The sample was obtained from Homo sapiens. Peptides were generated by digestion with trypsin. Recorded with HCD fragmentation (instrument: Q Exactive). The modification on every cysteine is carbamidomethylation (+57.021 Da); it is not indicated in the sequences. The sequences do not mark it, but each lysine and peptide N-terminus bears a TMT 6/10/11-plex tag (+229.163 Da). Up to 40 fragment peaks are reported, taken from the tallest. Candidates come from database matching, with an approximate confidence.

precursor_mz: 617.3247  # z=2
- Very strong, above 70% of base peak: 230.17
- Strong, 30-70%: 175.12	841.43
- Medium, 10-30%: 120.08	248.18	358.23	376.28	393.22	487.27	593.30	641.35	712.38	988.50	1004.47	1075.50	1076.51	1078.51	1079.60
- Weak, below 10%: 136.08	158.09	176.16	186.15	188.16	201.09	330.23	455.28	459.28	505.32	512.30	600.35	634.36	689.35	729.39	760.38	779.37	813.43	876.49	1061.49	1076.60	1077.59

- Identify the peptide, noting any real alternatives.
  PQGEAEFAR (confident, 99%)

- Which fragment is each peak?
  {"y1": 175.12, "y3": 393.22, "y5": 593.30, "y7": 779.37, "b2": 455.28, "b3": 512.30, "b4": 641.35, "b5": 712.38, "b6": 841.43, "b7": 988.50, "y1-NH3": 158.09, "a6": 813.43, "imm F": 120.08, "intact tag": 230.17}

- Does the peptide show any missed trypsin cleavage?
  No site was missed.